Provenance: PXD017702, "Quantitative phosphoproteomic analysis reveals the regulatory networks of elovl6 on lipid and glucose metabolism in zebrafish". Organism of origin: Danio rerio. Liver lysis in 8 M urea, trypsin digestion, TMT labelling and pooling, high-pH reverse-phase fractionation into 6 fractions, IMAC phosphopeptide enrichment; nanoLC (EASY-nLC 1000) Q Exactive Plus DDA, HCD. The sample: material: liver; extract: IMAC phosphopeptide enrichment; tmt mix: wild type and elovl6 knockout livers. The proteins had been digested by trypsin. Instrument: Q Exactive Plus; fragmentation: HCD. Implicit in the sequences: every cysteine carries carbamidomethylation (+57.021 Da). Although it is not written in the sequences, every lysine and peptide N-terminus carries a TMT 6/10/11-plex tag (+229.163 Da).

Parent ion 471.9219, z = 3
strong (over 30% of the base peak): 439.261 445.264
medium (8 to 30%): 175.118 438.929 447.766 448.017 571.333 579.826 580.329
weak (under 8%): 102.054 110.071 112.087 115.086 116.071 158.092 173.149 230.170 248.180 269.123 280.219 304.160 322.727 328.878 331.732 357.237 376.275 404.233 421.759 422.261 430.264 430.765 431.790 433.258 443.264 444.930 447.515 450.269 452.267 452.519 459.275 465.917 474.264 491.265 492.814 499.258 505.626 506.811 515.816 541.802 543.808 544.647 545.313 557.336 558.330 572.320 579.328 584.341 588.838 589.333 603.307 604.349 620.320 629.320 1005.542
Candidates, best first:
1. KGS[Phospho]EGLER: 99%
Mods: phosphorylation on S3
Chemical formula: C51[13C]8H103N14[15N]2O21P
Calculated mass: 1412.7430 Da
Precursor mass error: +0.6 ppm
Backbone bonds with an ion: 6 of 7
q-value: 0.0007
Protein: Protein PRRC2B isoform X1 (prrc2b, A0A8M2BJD6)
Location: 1604-1611
Measured neutral mass: 1412.744 Da
Residues whose order the peaks leave open: K1-G2
What each peak is: 175.118 -> y1, 304.160 -> y2, 474.264 -> y4, 603.307 -> y5, 322.727 -> b2²⁺, 499.258 -> b5²⁺, 620.320 -> b7²⁺, 158.092 -> y1-NH3, 357.237 -> b3-H3PO4²⁺, 421.759 -> b4-H3PO4²⁺, 450.269 -> b5-H3PO4²⁺, 506.811 -> b6-H3PO4²⁺, 571.333 -> b7-H3PO4²⁺, 439.261 -> prec-H3PO4³⁺, 465.917 -> prec-H2O³⁺, 102.054 -> imm E, 112.087 -> imm R-NH3, 230.170 -> cleaved tag